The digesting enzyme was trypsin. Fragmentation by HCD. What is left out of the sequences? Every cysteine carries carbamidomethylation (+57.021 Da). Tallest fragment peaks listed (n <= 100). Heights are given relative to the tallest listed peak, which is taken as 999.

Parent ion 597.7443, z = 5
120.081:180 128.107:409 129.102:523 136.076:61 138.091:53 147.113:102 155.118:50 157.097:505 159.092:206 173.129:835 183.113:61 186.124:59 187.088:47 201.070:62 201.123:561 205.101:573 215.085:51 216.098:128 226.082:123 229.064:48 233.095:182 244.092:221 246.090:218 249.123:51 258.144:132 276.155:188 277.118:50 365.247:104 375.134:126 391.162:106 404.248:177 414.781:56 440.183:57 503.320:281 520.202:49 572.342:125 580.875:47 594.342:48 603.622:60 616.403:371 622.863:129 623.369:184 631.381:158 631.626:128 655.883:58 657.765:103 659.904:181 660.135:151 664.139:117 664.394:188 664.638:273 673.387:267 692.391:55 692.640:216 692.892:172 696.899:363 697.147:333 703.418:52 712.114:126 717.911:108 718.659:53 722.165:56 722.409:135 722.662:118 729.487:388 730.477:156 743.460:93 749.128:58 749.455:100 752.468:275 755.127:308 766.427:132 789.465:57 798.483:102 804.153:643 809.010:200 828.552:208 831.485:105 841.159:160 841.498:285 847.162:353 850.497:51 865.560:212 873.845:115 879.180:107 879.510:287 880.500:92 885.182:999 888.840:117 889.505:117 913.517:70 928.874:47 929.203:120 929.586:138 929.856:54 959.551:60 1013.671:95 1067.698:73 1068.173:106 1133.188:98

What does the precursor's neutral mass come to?
The value is 2983.685 Da, the product of (m/z − 1.00728) and 5.

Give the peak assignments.
120.081: F immonium, 129.102: y1-H2O+, 136.076: Y immonium, 147.113: y1+, 173.129: a2+, 183.113: b2-H2O+, 186.124: GK internal, 201.123: b2+, 205.101: TM-CO internal, 215.085: TM-H2O internal, 216.098: NE-CO internal, 226.082: NE-H2O internal, 233.095: TM internal, 244.092: NE internal, 246.090: MN internal, 249.123: TF internal, 258.144: y2-H2O+, 276.155: y2+, 277.118: EF internal, 365.247: y6++, 375.134: MNE internal, 391.162: NEF internal, 404.248: y3+, 414.781: y7++, 440.183: FEY internal, 503.320: y4+, 520.202: NEFE internal, 580.875: y10++, 594.342: prec-NH3^5, 616.403: y5+, 657.765: y18+++, 659.904: y12++, 712.114: y19+++, 729.487: y6+, 743.460: y14-H2O++, 752.468: y14++, 755.127: y20+++, 804.153: y21+++, 809.010: y15++, 828.552: y7+, 847.162: y22+++, 865.560: y16++, 885.182: y23+++, 928.874: y24+++, 929.203: y24+++ isotope, 929.586: y17++, 1013.671: y9+

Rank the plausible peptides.
VTMNEFEYLKLLGKGTFGKVILVKEK, probability 0.99

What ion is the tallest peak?
For m/z 885.182, the assignment is y23+++: the last 23 residues (NEFEYLKLLGKGTFGKVILVKEK), charge 3+.

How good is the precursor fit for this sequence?
From the calculated m/z, 597.7437, an error of +1.0 ppm follows.